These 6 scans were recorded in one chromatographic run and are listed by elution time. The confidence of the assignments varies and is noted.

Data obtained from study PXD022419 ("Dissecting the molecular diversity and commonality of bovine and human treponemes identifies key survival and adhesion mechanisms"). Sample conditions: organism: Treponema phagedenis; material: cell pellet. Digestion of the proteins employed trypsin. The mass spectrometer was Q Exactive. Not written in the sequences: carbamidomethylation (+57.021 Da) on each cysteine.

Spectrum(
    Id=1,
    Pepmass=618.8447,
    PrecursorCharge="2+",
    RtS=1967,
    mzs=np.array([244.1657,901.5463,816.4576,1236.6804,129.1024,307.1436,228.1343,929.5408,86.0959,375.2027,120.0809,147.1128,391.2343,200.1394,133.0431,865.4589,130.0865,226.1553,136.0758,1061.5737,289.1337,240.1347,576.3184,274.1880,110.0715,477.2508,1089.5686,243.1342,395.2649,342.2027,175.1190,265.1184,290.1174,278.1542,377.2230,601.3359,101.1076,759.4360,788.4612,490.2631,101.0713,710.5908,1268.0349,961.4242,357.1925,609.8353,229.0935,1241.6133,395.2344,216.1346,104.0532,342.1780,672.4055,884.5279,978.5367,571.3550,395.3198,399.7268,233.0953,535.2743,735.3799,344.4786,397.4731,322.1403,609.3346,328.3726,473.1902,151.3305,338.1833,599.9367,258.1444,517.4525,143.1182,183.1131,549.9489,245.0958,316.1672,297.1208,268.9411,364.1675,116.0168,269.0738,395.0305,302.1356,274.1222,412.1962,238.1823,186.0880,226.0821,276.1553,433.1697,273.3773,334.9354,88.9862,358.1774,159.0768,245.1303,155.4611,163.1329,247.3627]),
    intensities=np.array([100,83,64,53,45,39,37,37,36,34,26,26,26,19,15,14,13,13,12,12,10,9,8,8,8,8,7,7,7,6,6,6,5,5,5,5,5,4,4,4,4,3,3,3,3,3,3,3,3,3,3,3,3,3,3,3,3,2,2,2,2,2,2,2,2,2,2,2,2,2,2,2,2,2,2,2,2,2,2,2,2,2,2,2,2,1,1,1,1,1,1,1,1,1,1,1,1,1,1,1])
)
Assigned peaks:
- 147.1128: y(1) +K
- 307.1436: y(2) +C
- 477.2508: y(4) +GI
- 571.3550: b(5)
- 672.4055: b(6) +T
- 759.4360: b(7) +S
- 816.4576: b(8) +G
- 929.5408: b(9) +I
- 1089.5686: b(10) +C
- 129.1024: y(1)-H2O
- 130.0865: y(1)-NH3
- 289.1337: y(2)-H2O
- 290.1174: y(2)-NH3
- 1061.5737: y(10)-H2O
- 399.7268: b(8)-H2O^2+
- 788.4612: a(8)
- 901.5463: a(9)
- 609.3346: precursor-H2O^2+
- 609.8353: precursor-NH3^2+
- 240.1347: int. SGI-H2O
- 258.1444: int. SGI
- 86.0959: imm L/I
- 101.1076: imm K
- 133.0431: imm C(cam)
Likeliest peptide: RITLSTSGICK selected as M+1, probability 0.50 or RITISTSGICK selected as M+1, probability 0.50

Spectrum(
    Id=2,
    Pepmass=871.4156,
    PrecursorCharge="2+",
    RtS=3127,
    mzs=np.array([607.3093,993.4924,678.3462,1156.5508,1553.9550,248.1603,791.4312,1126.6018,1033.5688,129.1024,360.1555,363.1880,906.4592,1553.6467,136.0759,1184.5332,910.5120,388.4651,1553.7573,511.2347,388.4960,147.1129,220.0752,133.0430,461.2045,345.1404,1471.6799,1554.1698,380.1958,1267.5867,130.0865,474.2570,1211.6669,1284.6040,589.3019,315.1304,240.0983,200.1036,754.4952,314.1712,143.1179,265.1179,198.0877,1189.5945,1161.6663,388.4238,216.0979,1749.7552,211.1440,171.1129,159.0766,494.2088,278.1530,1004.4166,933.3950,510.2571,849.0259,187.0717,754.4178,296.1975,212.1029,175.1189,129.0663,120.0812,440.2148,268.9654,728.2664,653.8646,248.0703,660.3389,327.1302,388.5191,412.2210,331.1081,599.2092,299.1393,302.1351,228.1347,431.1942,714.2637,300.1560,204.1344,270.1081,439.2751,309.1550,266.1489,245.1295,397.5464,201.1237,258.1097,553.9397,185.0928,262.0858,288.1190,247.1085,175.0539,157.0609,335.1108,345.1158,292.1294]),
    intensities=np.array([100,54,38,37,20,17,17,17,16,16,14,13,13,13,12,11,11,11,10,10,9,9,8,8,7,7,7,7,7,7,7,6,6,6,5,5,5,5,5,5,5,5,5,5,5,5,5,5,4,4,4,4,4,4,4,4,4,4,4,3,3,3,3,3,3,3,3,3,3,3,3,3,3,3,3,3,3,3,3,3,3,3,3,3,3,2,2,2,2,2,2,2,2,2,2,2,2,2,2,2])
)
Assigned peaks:
- 147.1129: y(1) +K
- 248.1603: y(2) +T
- 363.1880: y(3) +D
- 510.2571: y(4) +F
- 607.3093: y(5) +P
- 678.3462: y(6) +A
- 791.4312: y(7) +I
- 906.4592: y(8) +D
- 993.4924: y(9) +S
- 1156.5508: y(10) +Y
- 1284.6040: y(11) +Q
- 171.1129: b(2) +IG
- 129.1024: y(1)-H2O
- 130.0865: y(1)-NH3
- 589.3019: y(5)-H2O
- 660.3389: y(6)-H2O
- 1267.5867: y(11)-NH3
- 440.2148: b(5)-H2O
- 933.3950: b(9)-H2O
- 143.1179: a(2)
- 159.0766: int. GT
- 187.0717: int. GE
- 198.0877: int. GTG-H2O
- 216.0979: int. GTG
- 240.0983: int. EQ-H2O
- 245.1295: int. PF
- 258.1097: int. EQ
- 270.1081: int. TGE-H2O
- 288.1190: int. TGE
- 292.1294: int. QY
- 300.1560: int. DIA
- 315.1304: int. GEQ
- 345.1404: int. GTGE
- 360.1555: int. PFD
- 431.1942: int. APFD
- 461.2045: int. PFDT
- 120.0812: imm F
- 136.0759: imm Y
Likeliest peptide: IGTGEQYSDIAPFDTK, probability 0.99
Mods: none; Cleavages seen: 12 of 15; From protein: Signal recognition particle-docking protein FtsY (ftsY, A0A0B7GXF9)

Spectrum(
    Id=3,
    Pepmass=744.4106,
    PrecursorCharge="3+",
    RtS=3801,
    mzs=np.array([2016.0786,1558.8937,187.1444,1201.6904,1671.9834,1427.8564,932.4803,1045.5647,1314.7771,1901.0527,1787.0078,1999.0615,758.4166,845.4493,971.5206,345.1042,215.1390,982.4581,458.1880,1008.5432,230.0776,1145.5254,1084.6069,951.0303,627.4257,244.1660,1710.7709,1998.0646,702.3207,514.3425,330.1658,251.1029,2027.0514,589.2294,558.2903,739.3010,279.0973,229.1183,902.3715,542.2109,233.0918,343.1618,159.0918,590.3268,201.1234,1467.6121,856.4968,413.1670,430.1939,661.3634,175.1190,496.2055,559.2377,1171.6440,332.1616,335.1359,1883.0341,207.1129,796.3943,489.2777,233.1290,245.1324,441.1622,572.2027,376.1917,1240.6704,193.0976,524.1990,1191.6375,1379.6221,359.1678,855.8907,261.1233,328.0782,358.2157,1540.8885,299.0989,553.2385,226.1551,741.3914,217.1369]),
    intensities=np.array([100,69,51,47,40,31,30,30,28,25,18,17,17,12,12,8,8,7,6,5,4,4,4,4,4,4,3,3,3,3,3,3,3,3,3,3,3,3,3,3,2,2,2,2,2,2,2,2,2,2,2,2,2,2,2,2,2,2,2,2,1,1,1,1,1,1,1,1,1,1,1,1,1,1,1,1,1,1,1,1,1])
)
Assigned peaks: none
Likeliest peptide: no peptide assigned

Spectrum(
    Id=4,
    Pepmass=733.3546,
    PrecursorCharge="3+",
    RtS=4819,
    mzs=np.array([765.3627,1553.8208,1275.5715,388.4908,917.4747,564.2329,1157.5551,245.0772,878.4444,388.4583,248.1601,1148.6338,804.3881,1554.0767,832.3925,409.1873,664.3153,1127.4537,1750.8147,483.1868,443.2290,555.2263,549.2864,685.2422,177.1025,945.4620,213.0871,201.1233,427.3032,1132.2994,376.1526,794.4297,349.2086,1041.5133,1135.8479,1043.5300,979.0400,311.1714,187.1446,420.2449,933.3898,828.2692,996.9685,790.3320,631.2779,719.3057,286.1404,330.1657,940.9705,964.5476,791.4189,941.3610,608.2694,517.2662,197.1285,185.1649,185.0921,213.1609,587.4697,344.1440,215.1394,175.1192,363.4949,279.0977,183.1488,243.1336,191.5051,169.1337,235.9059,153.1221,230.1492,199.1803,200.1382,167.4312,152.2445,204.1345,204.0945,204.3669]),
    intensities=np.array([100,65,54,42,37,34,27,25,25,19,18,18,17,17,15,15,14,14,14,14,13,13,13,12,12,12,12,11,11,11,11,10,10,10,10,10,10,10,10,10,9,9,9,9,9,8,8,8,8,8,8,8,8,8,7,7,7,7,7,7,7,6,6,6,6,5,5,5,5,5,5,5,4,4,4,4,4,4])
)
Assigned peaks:
- 248.1601: y(2) +TK
- 349.2086: y(3) +T
- 420.2449: y(4) +A
- 549.2864: y(5) +E
- 664.3153: y(6) +D
- 765.3627: y(7) +T
- 878.4444: y(8) +L
- 1041.5133: y(9) +Y
- 719.3057: b(6)
- 832.3925: b(7) +L
- 945.4620: b(8) +I
- 1157.5551: b(10) +PD
- 230.1492: y(2)-H2O
- 177.1025: a(2)
- 804.3881: a(7)
- 917.4747: a(8)
- 330.1657: int. LTD
- 376.1526: int. PDY
Likeliest peptide: FGYDLTLIPDYLTDEATTK, carrying a sodium ion in place of a proton (+21.982 Da) at an undetermined site, probability 0.90
From protein: 4-phosphoerythronate dehydrogenase (pdxB, A0A0B7GX89)

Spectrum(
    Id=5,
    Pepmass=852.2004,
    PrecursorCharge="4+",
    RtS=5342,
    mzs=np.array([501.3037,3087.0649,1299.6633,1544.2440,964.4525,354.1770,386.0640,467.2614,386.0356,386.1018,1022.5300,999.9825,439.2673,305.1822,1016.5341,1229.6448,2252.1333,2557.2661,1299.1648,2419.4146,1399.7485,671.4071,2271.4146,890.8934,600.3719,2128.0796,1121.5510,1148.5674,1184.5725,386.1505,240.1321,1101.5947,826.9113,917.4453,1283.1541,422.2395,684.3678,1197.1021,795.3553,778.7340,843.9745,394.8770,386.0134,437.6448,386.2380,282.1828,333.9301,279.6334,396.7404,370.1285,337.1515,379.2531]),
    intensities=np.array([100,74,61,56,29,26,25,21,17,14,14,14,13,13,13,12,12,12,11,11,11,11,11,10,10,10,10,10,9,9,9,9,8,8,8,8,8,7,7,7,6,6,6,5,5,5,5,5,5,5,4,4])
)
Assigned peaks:
- 305.1822: y(3) +SAK
- 501.3037: y(5) +PV
- 600.3719: y(6) +V
- 671.4071: y(7) +A
- 1299.1648: y(24)^2+
- 386.2380: y(4)-H2O
- 1016.5341: b(10)-H2O
- 240.1321: int. PAA
- 282.1828: int. LPA
- 354.1770: int. PAAN
- 467.2614: int. PAANI
- 1299.6633: y(24)^2+ isotope
Likeliest peptide: IDLPAANIPEVLHQIDHDLGLDSEQAVPVSAK selected as M+1, probability 0.45 or IDLPAANIPEVLHQIDHDLGLDSEQ[Deamidated]AVPVSAK, probability 0.10 or something unlisted, probability 0.45

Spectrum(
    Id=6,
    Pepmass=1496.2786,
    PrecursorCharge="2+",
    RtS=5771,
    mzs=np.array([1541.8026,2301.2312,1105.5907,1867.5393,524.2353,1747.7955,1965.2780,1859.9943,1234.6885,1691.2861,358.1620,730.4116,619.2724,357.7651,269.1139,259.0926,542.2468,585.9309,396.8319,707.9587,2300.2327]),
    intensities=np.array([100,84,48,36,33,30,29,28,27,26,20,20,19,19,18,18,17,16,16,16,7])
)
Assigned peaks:
- 730.4116: y(6)
- 1105.5907: y(9) +DFI
- 2300.2327: y(20)
- 259.0926: b(2) +EE
- 358.1620: b(3) +V
- 542.2468: b(5)-H2O
- 2301.2312: y(20) isotope
Likeliest peptide: EEVTTMPTIQLEDTALIDFINEVQLK selected as M+1, probability 0.55 or something unlisted, probability 0.45